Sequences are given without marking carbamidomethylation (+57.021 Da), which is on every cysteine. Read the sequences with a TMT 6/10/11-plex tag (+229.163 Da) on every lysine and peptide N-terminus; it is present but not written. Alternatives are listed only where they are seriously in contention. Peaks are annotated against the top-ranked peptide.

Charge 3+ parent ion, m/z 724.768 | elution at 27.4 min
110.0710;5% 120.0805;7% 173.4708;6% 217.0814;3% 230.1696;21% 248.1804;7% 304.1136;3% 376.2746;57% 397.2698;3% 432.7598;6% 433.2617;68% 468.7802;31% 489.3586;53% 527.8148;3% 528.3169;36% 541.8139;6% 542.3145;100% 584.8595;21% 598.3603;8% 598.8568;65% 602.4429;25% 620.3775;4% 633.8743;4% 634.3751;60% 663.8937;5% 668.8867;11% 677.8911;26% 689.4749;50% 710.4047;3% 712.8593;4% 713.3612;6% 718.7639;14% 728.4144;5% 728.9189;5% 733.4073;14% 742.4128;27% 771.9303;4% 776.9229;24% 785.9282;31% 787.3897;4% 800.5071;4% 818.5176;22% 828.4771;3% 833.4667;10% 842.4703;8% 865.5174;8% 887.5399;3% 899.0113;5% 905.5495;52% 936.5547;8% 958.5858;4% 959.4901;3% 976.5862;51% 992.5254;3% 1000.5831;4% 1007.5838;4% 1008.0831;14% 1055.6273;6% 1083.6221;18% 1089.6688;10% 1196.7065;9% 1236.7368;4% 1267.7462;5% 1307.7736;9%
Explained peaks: 376.2746 = y(1), 489.3586 = y(2), 602.4429 = y(3), 689.4749 = y(4), 818.5176 = y(5), 905.5495 = y(6), 976.5862 = y(7), 1089.6688 = y(8), 1236.7368 = y(9), 1307.7736 = y(10), 865.5174 = b(3), 433.2617 = b(3)++, 936.5547 = b(4), 468.7802 = b(4)++, 1083.6221 = b(5), 542.3145 = b(5)++, 1196.7065 = b(6), 598.8568 = b(6)++, 1267.7462 = b(7), 634.3751 = b(7)++, 677.8911 = b(8)++, 742.4128 = b(9)++, 785.9282 = b(10)++, 842.4703 = b(11)++, 899.0113 = b(12)++, 800.5071 = y(5)-H2O, 887.5399 = y(6)-H2O, 668.8867 = b(8)-H2O++, 733.4073 = b(9)-H2O++, 776.9229 = b(10)-H2O++, 833.4667 = b(11)-H2O++, 1055.6273 = a(5), 718.7639 = p-H2O+++, 217.0814 = internal-SE, 304.1136 = internal-SES, 120.0805 = imm(F), 230.1696 = intact tag
Leading candidate: KYDAFIASESLIK
Estimated confidence: 0.99
Other possibilities: none in contention
PTMs: only the fixed ones; Chemical formula: C93[13C]12H169N18[15N]3O27; Monoisotopic mass: 2171.2810 Da; Intensity explained: 84%; Cleavages seen: 10 of 12; From protein: Ribosomal protein (CTHT_0023560, G0S4Z9); Protein positions: 106-118; Stretches of unproven order: K1-D3

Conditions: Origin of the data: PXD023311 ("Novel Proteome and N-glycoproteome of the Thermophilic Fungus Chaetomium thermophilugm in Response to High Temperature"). This sample is of Thermochaetoides thermophila origin. The sample was digested using trypsin. The measurements used Q Exactive Plus as the mass spectrometer and HCD for fragmentation.